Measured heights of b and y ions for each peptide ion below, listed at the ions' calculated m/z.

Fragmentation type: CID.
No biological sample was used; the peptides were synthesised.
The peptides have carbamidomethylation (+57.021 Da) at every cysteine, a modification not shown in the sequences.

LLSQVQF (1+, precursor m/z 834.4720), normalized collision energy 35
294.145:8 [y2]
314.207:2 [b3]
393.213:11 [y3]
442.266:14 [b4]
521.272:8 [y4]
541.334:100 [b5]
608.304:27 [y5]
669.393:80 [b6]
721.388:2 [y6]

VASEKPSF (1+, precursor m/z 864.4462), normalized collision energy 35
258.145:8 [b3]
350.171:13 [y3]
387.187:93 [b4]
478.266:35 [y4]
515.282:100 [b5]
607.309:13 [y5]
612.335:18 [b6]
694.341:31 [y6]
699.367:31 [b7]
765.378:5 [y7]

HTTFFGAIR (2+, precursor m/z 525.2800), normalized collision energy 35
175.119:5 [y1]
239.114:36 [b2]
244.119:2 [b4++]
282.169:1 [y5++]
288.203:7 [y2]
340.162:3 [b3]
355.703:2 [y6++]
359.240:25 [y3]
381.682:1 [b7++]
406.227:4 [y7++]
416.262:17 [y4]
438.224:4 [b8++]
456.751:14 [y8++]
487.230:11 [b4]
563.330:12 [y5]
634.298:7 [b5]
691.320:14 [b6]
710.398:37 [y6]
762.357:4 [b7]
811.446:100 [y7]
875.441:8 [b8]
912.494:41 [y8]

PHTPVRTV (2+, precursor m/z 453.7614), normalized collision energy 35
217.113:1 [b4++]
219.134:3 [y2]
235.119:100 [b2]
286.182:1 [y5++]
336.167:20 [b3]
336.706:5 [y6++]
344.698:3 [b6++]
375.235:2 [y3]
395.222:31 [b7++]
405.235:18 [y7++]
433.219:8 [b4]
474.303:2 [y4]
532.288:2 [b5]
571.356:44 [y5]
672.404:62 [y6]
688.389:3 [b6]
789.437:2 [b7]

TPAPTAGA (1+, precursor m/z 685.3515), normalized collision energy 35
199.108:3 [b2]
218.114:1 [y3]
270.145:8 [b3]
319.161:3 [y4]
367.198:1 [b4]
416.214:100 [y5]
468.245:9 [b5]
487.251:38 [y6]
539.282:35 [b6]
584.304:6 [y7]
596.304:8 [b7]

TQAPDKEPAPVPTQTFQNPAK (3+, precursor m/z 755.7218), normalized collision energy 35
230.114:5 [b2]
301.151:7 [b3]
315.203:6 [y3]
429.246:6 [y4]
434.214:1 [b8++]
467.243:1 [y8++]
469.733:4 [b9++]
513.230:3 [b5]
518.259:11 [b10++]
557.304:26 [y5]
566.293:100 [y10++]
567.793:35 [b11++]
615.828:3 [y11++]
616.320:6 [b12++]
641.325:9 [b6]
664.354:42 [y12++]
666.843:4 [b13++]
699.872:4 [y13++]
704.373:8 [y6]
730.873:7 [b14++]
748.399:2 [y14++]
770.368:3 [b7]
781.396:6 [b15++]
805.420:8 [y7]
812.920:1 [y15++]
854.931:4 [b16++]
876.968:4 [y16++]
918.960:15 [b17++]
933.479:5 [y8]
934.481:3 [y17++]
938.458:32 [b9]
975.981:11 [b18++]
983.007:46 [y18++]
1018.526:37 [y19++]
1024.508:2 [b19++]
1034.526:4 [y9]
1035.510:2 [b10]
1060.026:3 [b20++]
1131.579:40 [y10]
1134.579:56 [b11]
1231.632:2 [b12]
1327.700:1 [y12]

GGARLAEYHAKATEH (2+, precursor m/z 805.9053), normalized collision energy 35
342.188:4 [b4]
386.167:4 [y3]
455.272:4 [b5]
457.204:6 [y4]
478.733:7 [y8++]
513.759:12 [b10++]
526.310:2 [b6]
577.807:4 [b11++]
585.299:3 [y5]
613.325:9 [b12++]
655.352:25 [b7]
656.336:26 [y6]
663.849:7 [b13++]
728.371:100 [b14++]
748.884:24 [y13++]
793.395:3 [y7]
818.416:11 [b8]
955.474:21 [b9]
956.458:15 [y8]
1026.512:24 [b10]
1154.607:27 [b11]
1156.538:4 [y10]
1225.644:14 [b12]
1269.622:1 [y11]
1326.691:2 [b13]
1455.734:10 [b14]

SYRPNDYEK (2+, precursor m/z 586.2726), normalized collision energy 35
251.103:2 [b2]
252.632:1 [b4++]
276.155:7 [y2]
367.167:1 [b6++]
407.204:14 [b3]
439.219:60 [y3]
448.698:6 [b7++]
461.225:5 [y7++]
504.257:2 [b4]
513.220:8 [b8++]
542.757:3 [y8++]
554.246:23 [y4]
618.299:4 [b5]
733.326:100 [b6]
765.341:22 [y6]
896.390:27 [b7]
921.442:2 [y7]
1025.432:64 [b8]

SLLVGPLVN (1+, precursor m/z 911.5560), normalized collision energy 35
442.266:18 [y4]
470.297:1 [b5]
499.287:43 [y5]
567.350:2 [b6]
598.356:32 [y6]
680.434:18 [b7]
711.440:14 [y7]
779.503:100 [b8]